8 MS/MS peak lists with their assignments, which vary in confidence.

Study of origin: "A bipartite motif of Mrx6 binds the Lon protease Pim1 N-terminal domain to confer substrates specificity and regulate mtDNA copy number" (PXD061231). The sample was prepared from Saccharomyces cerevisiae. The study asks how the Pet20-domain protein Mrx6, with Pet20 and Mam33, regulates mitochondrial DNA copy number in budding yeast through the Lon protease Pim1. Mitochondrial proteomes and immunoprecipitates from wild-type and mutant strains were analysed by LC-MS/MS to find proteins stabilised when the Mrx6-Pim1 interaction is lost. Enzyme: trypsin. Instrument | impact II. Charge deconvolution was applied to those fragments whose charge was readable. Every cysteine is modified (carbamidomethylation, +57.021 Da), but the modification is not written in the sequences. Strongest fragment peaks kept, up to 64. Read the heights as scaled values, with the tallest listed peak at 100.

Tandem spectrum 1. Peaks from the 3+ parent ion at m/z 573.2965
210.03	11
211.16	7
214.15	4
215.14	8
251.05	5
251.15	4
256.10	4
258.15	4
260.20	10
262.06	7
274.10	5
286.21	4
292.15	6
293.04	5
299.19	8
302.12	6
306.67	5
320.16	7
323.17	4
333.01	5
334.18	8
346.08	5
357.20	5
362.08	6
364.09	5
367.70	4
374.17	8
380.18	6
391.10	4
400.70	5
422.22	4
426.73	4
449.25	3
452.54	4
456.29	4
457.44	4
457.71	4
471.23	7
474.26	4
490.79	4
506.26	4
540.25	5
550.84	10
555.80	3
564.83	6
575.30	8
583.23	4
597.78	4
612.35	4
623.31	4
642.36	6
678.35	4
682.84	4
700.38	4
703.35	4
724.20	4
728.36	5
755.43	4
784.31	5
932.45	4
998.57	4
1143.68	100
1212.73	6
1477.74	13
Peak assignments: nothing assigned
Shortlist: unknown
Observed mass: 1716.868 Da

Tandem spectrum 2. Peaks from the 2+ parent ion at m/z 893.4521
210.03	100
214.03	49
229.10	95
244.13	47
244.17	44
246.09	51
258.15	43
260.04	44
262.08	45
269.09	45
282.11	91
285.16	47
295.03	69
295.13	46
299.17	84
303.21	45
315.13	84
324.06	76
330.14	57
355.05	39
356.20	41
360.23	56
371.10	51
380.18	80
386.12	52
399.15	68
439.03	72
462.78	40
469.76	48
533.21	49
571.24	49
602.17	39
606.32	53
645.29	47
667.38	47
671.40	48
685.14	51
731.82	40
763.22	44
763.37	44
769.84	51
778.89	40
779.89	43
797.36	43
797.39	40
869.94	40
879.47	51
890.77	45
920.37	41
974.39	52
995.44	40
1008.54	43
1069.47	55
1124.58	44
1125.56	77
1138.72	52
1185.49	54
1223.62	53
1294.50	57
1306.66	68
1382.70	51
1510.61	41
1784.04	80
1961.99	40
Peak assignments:
mz,ion
1124.58,y(10)
1223.62,y(11) +V
258.15,b(3) +SGI
1306.66,y(12)-H2O
Shortlist: {"SGIFGTVSGETSDIIFR": "55%", "none of these": "45%"}
Observed mass: 1784.890 Da

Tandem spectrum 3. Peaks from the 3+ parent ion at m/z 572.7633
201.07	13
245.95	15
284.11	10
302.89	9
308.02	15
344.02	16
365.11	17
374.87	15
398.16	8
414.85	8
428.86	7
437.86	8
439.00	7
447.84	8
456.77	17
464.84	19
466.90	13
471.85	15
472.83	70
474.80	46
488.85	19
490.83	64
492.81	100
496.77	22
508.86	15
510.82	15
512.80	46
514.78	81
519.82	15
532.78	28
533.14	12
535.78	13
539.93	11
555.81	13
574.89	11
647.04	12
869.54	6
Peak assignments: nothing assigned
Shortlist: unidentified
Observed mass: 1715.268 Da

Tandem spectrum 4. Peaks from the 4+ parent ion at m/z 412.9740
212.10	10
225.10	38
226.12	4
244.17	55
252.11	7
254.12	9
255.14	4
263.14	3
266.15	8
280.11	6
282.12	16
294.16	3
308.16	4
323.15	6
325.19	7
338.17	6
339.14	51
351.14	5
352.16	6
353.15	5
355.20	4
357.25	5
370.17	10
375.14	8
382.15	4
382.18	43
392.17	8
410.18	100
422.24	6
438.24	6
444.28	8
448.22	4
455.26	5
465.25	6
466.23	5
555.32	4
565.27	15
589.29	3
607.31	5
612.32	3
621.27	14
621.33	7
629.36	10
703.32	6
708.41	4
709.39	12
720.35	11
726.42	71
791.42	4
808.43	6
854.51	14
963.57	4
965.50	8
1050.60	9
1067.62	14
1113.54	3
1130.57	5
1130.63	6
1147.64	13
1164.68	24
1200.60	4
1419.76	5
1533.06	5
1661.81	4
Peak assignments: nothing assigned
Shortlist: no reliable match
Observed mass: 1647.867 Da

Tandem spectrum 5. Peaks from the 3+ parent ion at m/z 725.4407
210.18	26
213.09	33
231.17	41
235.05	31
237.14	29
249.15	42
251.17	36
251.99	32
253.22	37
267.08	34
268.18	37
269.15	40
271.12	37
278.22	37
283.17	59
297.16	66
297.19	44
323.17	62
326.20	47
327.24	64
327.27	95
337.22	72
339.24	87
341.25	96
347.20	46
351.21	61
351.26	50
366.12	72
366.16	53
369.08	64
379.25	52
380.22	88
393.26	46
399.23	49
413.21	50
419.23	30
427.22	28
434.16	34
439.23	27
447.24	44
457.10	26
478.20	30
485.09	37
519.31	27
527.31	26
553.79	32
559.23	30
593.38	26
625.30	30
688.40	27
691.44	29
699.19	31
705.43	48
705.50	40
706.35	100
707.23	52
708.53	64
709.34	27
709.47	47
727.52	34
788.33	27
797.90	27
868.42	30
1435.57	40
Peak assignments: nothing assigned
Shortlist: unidentified
Observed mass: 2173.300 Da

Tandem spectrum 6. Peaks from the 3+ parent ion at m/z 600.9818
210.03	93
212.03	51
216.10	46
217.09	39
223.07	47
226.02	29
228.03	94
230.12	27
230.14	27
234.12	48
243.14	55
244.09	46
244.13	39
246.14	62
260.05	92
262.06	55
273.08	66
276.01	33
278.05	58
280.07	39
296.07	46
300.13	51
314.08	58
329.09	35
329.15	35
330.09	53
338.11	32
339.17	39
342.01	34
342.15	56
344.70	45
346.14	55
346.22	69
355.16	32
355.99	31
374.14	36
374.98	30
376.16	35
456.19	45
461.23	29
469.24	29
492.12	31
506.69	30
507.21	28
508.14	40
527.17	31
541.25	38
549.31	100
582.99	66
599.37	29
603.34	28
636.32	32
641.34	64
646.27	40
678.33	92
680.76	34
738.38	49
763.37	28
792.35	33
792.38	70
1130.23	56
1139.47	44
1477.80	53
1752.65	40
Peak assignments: nothing assigned
Shortlist: unassigned
Observed mass: 1799.924 Da

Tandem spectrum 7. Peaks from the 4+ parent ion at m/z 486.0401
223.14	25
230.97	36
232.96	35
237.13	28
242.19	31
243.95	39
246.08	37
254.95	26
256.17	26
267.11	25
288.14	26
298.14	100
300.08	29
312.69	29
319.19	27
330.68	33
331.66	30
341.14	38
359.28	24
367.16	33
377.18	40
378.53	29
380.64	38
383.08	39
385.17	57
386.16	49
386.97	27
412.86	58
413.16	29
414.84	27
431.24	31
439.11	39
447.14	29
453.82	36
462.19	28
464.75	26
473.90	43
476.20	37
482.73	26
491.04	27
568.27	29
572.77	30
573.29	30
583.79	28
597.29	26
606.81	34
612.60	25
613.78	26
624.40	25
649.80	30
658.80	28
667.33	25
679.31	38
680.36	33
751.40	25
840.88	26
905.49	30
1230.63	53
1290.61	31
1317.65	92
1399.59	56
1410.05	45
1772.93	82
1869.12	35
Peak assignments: nothing assigned
Shortlist: none found
Observed mass: 1940.131 Da

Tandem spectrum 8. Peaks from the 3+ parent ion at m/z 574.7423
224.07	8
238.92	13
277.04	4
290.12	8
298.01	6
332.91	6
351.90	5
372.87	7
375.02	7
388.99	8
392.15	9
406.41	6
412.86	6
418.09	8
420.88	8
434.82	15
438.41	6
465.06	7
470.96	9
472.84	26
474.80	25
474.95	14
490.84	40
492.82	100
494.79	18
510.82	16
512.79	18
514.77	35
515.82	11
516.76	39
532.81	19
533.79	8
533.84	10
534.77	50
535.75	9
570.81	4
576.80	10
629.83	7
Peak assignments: nothing assigned
Shortlist: unknown
Observed mass: 1721.205 Da